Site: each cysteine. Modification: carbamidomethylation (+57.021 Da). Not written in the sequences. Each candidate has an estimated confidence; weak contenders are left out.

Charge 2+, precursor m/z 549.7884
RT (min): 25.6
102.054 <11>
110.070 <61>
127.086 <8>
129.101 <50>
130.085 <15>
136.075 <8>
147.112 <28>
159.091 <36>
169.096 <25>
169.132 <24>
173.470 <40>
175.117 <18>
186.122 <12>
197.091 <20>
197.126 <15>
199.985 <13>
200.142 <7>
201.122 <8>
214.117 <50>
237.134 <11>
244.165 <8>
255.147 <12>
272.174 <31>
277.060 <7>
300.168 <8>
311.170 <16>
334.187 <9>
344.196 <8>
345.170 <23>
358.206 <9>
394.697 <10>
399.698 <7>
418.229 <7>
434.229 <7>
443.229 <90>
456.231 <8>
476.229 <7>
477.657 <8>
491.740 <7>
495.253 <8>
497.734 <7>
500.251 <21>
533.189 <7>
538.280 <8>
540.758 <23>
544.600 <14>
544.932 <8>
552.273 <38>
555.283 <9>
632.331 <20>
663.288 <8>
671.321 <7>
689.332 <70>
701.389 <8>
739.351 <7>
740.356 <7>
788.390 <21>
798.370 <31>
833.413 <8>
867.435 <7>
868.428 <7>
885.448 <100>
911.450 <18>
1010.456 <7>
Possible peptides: {"VNPVHGFSNK": 0.99}
Modified residues: none
Formula: C49H75N15O14
Calculated monoisotopic mass: 1097.5618 Da
Matched intensity: 57%
Cleavages seen: 7 of 9
Protein: Cytochrome c oxidase subunit 4 (H4Q32_020057, A0ABQ8LGK2)
Position in protein: 155-164
Ion assignments: 110.070 -> Imm-H, 129.101 -> y1-H2O, 130.085 -> y1-NH3, 147.112 -> y1, 169.132 -> internal PV-CO, 186.122 -> a2, 197.091 -> b2-NH3, 197.126 -> internal PV, 214.117 -> b2, 237.134 -> internal VH, 311.170 -> b3, 334.187 -> internal PVH, 345.170 -> y6 2+, 443.229 -> y8 2+, 491.740 -> y9-NH3 2+, 495.253 -> y4, 500.251 -> y9 2+, 552.273 -> y5, 671.321 -> y6-H2O, 689.332 -> y6, 867.435 -> y8-H2O, 868.428 -> y8-NH3, 885.448 -> y8

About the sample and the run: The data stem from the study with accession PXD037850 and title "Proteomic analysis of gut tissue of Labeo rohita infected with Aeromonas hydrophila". The sample analysed here came from Labeo rohita. Sample details: material: intestine tissue; treatment: vehicle (PBS injection); time: 48 hours post infection. Enzymatic digestion was performed using trypsin. Peptides were fragmented with HCD and the spectra were recorded on Orbitrap Fusion.